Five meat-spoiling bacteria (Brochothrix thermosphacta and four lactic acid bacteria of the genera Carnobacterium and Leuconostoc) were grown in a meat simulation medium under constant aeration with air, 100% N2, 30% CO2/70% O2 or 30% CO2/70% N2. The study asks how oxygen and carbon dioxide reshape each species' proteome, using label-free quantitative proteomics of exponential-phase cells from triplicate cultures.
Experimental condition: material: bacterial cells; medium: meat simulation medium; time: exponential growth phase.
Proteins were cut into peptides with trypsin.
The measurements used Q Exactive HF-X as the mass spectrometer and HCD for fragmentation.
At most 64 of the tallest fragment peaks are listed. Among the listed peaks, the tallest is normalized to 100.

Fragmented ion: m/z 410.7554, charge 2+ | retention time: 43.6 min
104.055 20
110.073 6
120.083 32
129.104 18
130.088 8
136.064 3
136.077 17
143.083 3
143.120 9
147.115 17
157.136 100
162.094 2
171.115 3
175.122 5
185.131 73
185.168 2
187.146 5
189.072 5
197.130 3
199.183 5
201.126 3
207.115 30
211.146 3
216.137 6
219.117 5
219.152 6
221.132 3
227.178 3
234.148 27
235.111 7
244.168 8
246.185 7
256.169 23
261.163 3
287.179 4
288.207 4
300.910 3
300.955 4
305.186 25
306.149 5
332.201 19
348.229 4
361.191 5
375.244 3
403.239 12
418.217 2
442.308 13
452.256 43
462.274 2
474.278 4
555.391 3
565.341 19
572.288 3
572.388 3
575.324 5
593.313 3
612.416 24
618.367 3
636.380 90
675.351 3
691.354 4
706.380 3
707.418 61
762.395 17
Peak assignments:
147.115 y1
234.148 y2
305.186 y3
452.256 y4
565.341 y5
636.380 y6
707.418 y7
185.131 b2
256.169 b3
129.104 y1-H2O
130.088 y1-NH3
216.137 y2-H2O
618.367 y6-H2O
157.136 a2
143.083 int. AA
219.117 int. FA
261.163 int. IF
306.149 int. FAS
332.201 int. AIF
403.239 int. AAIF
120.083 immonium F
Proposed peptide: LAAIFASK
Assignment confidence: 99%
PTMs: none
Formula: C39H65N9O10
Mass error: +13.2 ppm
Backbone bonds with an ion: 7 of 7
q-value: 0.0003
Order not shown by the fragments: none